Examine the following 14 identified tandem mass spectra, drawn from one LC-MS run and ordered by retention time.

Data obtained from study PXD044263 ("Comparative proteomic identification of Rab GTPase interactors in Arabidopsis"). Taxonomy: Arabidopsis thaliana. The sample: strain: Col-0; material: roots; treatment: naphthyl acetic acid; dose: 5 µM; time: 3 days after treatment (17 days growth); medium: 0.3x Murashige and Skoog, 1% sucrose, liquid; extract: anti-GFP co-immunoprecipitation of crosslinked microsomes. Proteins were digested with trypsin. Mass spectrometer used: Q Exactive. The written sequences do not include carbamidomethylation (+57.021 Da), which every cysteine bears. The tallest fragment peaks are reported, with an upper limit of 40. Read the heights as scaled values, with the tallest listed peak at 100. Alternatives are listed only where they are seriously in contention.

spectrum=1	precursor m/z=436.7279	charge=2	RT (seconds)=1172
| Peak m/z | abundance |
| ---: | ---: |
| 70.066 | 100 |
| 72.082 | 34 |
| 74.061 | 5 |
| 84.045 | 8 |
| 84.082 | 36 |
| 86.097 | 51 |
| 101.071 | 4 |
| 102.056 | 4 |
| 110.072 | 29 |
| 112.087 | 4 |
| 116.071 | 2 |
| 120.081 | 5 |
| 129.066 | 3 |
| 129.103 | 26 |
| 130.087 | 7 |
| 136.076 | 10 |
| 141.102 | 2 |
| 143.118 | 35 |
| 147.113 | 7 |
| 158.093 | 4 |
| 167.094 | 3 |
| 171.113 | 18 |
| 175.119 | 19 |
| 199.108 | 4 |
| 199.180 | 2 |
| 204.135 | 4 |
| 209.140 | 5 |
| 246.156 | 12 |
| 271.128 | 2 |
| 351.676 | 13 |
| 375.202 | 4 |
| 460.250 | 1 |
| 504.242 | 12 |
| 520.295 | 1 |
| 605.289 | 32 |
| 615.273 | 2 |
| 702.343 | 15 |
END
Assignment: AVPTEEAR - 0.99
Fragment annotation:
175.119	y1+
246.156	y2+
375.202	y3+
504.242	y4+
605.289	y5+
702.343	y6+
351.676	y6++
171.113	b2+
158.093	y1-NH3+
143.118	a2+
199.108	internal-PT
70.066	immonium P
72.082	immonium V
74.061	immonium T
84.045	immonium E-H2O
102.056	immonium E
112.087	immonium R-NH3

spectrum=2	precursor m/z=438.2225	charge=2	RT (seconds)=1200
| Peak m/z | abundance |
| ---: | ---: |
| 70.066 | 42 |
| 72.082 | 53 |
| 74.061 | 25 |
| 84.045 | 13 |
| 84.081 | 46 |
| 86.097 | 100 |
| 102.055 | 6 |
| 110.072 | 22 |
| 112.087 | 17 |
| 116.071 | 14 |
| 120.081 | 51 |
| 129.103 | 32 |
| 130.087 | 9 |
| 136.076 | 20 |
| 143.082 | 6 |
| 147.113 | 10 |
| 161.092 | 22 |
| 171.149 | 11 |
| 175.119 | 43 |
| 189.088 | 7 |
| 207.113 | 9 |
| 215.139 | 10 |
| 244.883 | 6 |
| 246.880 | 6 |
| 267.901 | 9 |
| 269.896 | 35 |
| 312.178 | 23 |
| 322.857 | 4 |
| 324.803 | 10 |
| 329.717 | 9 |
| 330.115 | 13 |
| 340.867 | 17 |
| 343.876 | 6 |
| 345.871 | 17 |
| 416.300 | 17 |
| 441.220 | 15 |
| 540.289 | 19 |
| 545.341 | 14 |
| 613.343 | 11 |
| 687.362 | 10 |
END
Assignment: TSFVEHR - 0.99
Fragment annotation:
175.119	y1+
312.178	y2+
441.220	y3+
540.289	y4+
687.362	y5+
189.088	b2+
74.061	a1+
161.092	a2+
72.082	immonium V
84.045	immonium E-H2O
102.055	immonium E
110.072	immonium H
112.087	immonium R-NH3
120.081	immonium F

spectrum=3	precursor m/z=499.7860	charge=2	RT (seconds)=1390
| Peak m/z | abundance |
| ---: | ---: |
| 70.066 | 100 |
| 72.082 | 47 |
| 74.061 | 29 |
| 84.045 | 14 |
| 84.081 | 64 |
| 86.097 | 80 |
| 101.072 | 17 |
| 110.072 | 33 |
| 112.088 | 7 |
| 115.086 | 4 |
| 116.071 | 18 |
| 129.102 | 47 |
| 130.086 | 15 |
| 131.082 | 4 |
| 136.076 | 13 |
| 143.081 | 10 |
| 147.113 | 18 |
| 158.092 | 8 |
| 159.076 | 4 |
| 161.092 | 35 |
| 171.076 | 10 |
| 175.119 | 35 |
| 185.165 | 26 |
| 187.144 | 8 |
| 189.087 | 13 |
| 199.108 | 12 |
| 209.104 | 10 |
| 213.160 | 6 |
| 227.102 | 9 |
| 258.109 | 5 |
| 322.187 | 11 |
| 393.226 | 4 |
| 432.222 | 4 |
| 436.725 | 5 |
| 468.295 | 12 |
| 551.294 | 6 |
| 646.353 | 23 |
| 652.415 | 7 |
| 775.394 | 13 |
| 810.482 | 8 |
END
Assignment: TSSAAIHALK - 0.90
Fragment annotation:
147.113	y1+
468.295	y4+
652.415	y6+
810.482	y8+
189.087	b2+
129.102	y1-H2O+
130.086	y1-NH3+
171.076	b2-H2O+
258.109	b3-H2O+
74.061	a1+
161.092	a2+
322.187	internal-AIH
393.226	internal-AAIH
84.081	immonium K-NH3
86.097	immonium L/I
110.072	immonium H

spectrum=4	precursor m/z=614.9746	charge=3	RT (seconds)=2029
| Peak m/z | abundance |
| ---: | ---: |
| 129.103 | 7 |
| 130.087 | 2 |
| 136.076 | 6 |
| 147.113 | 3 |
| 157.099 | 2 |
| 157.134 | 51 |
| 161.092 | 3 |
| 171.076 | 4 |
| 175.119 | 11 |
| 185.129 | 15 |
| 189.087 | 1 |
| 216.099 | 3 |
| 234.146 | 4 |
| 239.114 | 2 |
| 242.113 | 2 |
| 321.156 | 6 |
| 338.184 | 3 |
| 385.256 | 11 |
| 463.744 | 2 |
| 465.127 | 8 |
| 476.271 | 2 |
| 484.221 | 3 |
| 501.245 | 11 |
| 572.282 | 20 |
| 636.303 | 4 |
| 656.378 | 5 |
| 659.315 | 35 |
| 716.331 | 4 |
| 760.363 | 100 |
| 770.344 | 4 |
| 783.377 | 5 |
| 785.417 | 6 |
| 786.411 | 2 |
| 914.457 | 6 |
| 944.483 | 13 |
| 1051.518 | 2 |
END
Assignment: SPTHQQLHEEGVDLPR - 0.90
Fragment annotation:
175.119	y1+
385.256	y3+
656.378	y6+
785.417	y7+
914.457	y8+
1051.518	y9+
157.099	a2+

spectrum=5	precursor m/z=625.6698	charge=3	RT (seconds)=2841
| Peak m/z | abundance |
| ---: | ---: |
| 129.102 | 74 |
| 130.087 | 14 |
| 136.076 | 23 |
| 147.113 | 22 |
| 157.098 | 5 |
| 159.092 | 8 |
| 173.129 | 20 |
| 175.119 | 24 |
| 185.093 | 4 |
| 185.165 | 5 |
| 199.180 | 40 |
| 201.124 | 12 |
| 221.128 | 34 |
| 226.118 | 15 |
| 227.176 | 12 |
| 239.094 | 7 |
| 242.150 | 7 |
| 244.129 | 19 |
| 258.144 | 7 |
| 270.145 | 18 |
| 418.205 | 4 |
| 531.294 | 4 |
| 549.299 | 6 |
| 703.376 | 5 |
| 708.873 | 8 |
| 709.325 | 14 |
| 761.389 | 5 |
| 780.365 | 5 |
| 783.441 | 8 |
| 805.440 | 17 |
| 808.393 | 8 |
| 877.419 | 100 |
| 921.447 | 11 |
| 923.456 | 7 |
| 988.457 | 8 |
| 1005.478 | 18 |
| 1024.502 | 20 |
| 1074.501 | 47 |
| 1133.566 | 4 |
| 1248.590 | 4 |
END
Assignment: LLSTVLDKQPACSSLSR - 0.99
Fragment annotation:
175.119	y1+
549.299	y5+
709.325	y6+
780.365	y7+
877.419	y8+
1005.478	y9+
1133.566	y10+
1248.590	y11+
227.176	b2+
531.294	y5-H2O+
988.457	y9-NH3+
199.180	a2+

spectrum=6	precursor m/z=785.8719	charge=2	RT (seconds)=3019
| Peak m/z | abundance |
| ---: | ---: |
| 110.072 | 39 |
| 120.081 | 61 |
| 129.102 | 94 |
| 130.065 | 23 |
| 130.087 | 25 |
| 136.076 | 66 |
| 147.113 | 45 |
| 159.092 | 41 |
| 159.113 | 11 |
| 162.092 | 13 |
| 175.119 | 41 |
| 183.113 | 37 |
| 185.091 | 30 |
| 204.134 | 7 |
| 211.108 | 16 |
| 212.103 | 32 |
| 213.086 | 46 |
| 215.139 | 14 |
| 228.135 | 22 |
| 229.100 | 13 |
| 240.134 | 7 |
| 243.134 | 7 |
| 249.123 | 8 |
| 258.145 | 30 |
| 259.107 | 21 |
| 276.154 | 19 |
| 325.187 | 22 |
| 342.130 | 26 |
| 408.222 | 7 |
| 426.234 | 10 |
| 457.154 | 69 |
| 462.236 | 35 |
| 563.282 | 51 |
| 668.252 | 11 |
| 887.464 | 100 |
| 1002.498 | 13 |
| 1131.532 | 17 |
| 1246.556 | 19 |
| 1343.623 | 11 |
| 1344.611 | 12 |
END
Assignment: LNPDEDPNITWEK - 0.99
Fragment annotation:
147.113	y1+
276.154	y2+
462.236	y3+
563.282	y4+
887.464	y7+
1002.498	y8+
1131.532	y9+
1246.556	y10+
1343.623	y11+
228.135	b2+
325.187	b3+
129.102	y1-H2O+
130.087	y1-NH3+
258.145	y2-H2O+
211.108	b2-NH3+
342.130	internal-PDE
426.234	internal-PNIT
457.154	internal-PDED
668.252	internal-PDEDPN
159.092	immonium W

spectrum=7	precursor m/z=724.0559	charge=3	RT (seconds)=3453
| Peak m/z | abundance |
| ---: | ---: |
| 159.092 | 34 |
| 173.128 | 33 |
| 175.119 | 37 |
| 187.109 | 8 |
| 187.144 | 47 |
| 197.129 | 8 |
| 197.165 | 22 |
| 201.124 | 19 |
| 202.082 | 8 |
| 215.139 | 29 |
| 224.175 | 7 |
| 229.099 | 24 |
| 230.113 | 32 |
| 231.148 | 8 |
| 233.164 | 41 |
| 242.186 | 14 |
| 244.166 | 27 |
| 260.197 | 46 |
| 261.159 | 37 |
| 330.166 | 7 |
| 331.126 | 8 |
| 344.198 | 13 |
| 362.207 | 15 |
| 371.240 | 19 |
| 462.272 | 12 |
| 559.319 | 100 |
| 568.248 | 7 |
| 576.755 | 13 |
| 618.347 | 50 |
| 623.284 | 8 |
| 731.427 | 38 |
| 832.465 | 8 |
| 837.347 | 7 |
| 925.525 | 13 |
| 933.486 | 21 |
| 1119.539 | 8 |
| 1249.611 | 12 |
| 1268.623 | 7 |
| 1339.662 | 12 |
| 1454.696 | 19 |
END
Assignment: KLFLTIDANNDGHLSAAELK - 0.90
Fragment annotation:
260.197	y2+
618.347	y6+
731.427	y7+
925.525	y9+
1268.623	y12+
1339.662	y13+
1454.696	y14+
242.186	b2+
224.175	b2-H2O+
371.240	b3-H2O+
230.113	internal-SAA
330.166	internal-TID
344.198	internal-FLT-H2O
362.207	internal-FLT

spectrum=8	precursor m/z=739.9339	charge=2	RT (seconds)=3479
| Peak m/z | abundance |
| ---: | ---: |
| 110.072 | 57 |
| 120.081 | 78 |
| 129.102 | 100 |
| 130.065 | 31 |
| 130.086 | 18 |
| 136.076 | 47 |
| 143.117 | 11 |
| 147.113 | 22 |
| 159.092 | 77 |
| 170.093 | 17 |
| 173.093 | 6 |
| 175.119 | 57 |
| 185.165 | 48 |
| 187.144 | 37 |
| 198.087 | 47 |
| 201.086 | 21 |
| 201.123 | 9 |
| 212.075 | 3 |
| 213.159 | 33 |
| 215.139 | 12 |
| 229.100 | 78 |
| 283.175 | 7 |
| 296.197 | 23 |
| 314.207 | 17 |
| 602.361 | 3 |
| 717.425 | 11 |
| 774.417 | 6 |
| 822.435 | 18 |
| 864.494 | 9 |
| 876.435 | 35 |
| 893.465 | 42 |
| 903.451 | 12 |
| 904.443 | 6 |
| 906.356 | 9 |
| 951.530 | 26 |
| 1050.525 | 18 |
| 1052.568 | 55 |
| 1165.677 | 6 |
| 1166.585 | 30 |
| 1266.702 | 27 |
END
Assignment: IVTITSFSVIKDR - 0.99
Fragment annotation:
175.119	y1+
717.425	y6+
864.494	y7+
951.530	y8+
1052.568	y9+
1266.702	y11+
213.159	b2+
314.207	b3+
296.197	b3-H2O+
185.165	a2+
120.081	immonium F

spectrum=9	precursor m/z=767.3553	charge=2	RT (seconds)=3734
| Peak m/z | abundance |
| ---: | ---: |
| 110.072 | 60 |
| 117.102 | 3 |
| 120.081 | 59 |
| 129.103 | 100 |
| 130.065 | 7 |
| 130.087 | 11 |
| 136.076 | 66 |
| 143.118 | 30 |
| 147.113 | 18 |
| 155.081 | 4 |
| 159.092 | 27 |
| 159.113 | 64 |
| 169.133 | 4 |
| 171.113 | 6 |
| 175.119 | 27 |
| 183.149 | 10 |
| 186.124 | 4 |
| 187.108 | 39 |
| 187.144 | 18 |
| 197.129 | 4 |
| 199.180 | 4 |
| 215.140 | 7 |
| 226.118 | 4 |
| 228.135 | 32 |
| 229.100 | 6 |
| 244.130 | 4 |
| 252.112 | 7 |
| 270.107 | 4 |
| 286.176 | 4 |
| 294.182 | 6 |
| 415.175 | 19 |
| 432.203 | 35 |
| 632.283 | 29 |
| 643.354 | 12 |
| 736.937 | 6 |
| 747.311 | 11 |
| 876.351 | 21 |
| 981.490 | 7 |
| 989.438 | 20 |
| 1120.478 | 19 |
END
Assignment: SVVQMIEDAEPCR - 0.99
Fragment annotation:
175.119	y1+
432.203	y3+
632.283	y5+
747.311	y6+
876.351	y7+
989.438	y8+
1120.478	y9+
187.108	b2+
286.176	b3+
415.175	y3-NH3+
159.113	a2+

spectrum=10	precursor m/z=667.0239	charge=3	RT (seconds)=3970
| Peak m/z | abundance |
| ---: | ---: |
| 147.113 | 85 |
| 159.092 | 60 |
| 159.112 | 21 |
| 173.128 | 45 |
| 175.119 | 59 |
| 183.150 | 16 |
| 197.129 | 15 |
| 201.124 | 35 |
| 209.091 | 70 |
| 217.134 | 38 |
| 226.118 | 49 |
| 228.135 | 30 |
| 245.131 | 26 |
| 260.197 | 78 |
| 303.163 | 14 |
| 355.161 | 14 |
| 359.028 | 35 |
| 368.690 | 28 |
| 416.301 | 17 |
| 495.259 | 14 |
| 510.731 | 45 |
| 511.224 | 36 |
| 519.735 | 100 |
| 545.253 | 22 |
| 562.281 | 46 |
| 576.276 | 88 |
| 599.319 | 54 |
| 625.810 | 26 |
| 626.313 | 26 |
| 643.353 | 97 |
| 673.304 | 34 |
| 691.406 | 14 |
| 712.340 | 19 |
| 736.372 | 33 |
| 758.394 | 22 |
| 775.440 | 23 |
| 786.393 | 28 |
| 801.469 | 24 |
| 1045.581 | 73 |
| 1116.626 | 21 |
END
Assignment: NKVDAAHFAPFWNQIIK - 0.90
Fragment annotation:
147.113	y1+
260.197	y2+
801.469	y6+
1045.581	y8+
1116.626	y9+
599.319	b6+
736.372	b7+
368.690	b7++
226.118	b2-NH3+
545.253	internal-PFWN
786.393	internal-PFWNQI
159.092	immonium W

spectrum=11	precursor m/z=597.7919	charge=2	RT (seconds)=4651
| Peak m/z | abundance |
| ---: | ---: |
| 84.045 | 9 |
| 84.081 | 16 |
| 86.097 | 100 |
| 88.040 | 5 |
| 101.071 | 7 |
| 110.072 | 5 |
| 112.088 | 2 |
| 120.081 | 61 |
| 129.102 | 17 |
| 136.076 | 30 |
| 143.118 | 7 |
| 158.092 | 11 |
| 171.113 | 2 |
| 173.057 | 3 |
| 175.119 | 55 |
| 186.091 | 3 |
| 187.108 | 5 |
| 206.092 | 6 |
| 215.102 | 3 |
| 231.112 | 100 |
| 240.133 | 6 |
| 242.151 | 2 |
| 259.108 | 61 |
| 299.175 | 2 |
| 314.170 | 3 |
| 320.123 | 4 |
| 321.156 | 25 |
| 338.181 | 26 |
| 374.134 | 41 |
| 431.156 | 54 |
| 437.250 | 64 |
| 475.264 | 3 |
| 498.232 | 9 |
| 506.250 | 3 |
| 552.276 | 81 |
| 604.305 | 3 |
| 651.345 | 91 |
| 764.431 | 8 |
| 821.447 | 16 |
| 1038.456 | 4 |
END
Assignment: (pyro)-QFDGLVDVYR - 0.99
Fragment annotation:
175.119	y1+
338.181	y2+
437.250	y3+
552.276	y4+
651.345	y5+
764.431	y6+
821.447	y7+
259.108	b2+
374.134	b3+
431.156	b4+
158.092	y1-NH3+
321.156	y2-NH3+
84.045	a1+
231.112	a2+
143.118	internal-GL-CO
171.113	internal-GL
173.057	internal-DG
187.108	internal-VD-CO
215.102	internal-VD
314.170	internal-VDV
320.123	internal-FDG
86.097	immonium L/I
88.040	immonium D
101.071	immonium Q
112.088	immonium R-NH3
120.081	immonium F
136.076	immonium Y

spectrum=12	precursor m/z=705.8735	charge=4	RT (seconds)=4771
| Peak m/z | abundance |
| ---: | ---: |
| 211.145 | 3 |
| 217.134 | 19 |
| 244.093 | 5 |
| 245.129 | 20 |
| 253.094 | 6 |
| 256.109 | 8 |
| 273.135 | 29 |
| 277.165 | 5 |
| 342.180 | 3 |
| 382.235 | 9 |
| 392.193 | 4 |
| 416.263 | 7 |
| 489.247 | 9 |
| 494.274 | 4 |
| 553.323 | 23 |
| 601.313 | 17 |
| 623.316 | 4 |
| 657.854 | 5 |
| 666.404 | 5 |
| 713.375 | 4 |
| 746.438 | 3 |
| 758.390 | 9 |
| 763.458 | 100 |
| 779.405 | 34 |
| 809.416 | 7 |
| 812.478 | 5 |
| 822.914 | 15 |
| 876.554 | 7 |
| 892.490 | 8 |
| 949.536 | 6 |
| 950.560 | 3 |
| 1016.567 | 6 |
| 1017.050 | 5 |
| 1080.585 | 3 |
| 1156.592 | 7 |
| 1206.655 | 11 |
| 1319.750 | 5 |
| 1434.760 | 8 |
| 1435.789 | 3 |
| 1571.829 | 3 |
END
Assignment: NWPPFFPLIHHDISNEIPIHLQR - 0.90
Fragment annotation:
416.263	y3+
553.323	y4+
277.165	y4++
666.404	y5+
763.458	y6+
382.235	y6++
876.554	y7+
1206.655	y10+
1319.750	y11+
1434.760	y12+
1571.829	y13+
1016.567	y17++
746.438	y6-NH3+
273.135	a2+
211.145	internal-PL
217.134	internal-PF-CO
244.093	internal-NE
245.129	internal-PF
253.094	internal-HD
342.180	internal-PPF
713.375	internal-PLIHHD

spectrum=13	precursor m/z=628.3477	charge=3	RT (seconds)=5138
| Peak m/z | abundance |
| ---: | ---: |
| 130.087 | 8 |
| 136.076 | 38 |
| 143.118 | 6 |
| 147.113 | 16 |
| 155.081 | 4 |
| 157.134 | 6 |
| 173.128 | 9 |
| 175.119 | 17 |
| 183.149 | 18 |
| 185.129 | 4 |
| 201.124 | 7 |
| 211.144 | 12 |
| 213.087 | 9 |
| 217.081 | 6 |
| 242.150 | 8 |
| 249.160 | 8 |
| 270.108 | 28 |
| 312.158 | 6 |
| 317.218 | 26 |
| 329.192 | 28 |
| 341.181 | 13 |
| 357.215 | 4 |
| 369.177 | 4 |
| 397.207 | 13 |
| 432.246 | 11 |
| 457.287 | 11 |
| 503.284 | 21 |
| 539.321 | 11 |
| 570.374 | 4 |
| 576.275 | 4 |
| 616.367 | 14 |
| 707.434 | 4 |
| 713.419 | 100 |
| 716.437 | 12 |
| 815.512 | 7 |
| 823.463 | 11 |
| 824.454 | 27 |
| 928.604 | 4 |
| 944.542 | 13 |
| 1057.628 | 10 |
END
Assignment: GPDVVGSFGLLQPLADGLK - 0.99
Fragment annotation:
147.113	y1+
317.218	y3+
432.246	y4+
503.284	y5+
616.367	y6+
713.419	y7+
357.215	y7++
155.081	b2+
270.108	b3+
369.177	b4+
130.087	y1-NH3+
823.463	y8-H2O+
824.454	y8-NH3+
341.181	a4+
157.134	internal-LA-CO
183.149	internal-PL-CO
185.129	internal-LA
211.144	internal-PL
213.087	internal-PD
242.150	internal-LQ
312.158	internal-PDV
397.207	internal-PLAD

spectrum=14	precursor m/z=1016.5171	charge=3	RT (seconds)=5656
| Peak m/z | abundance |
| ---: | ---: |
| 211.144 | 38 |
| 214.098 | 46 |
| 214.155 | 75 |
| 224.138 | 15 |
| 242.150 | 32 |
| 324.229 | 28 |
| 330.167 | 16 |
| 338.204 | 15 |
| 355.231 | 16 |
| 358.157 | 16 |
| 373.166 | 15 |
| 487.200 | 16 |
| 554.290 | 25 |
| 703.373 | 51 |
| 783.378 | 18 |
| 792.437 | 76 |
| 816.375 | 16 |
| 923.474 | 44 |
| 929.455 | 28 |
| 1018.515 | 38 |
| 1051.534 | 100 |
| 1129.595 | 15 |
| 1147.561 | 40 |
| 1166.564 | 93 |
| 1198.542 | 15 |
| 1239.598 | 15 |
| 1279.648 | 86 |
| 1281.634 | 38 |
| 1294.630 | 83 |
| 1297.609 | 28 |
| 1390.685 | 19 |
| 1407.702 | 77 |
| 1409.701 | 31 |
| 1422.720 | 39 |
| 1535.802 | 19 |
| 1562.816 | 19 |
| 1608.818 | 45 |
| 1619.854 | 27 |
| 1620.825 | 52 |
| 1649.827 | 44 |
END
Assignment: QLLTDLEEVEEVNKQLDQMGYNIGIR - 0.90
Fragment annotation:
792.437	y7+
923.474	y8+
1051.534	y9+
1166.564	y10+
1279.648	y11+
1407.702	y12+
1535.802	y13+
1649.827	y14+
242.150	b2+
355.231	b3+
1390.685	y12-NH3+
224.138	b2-H2O+
338.204	b3-NH3+
1281.634	b11-H2O+
214.155	a2+
330.167	internal-LTD
487.200	internal-DLEE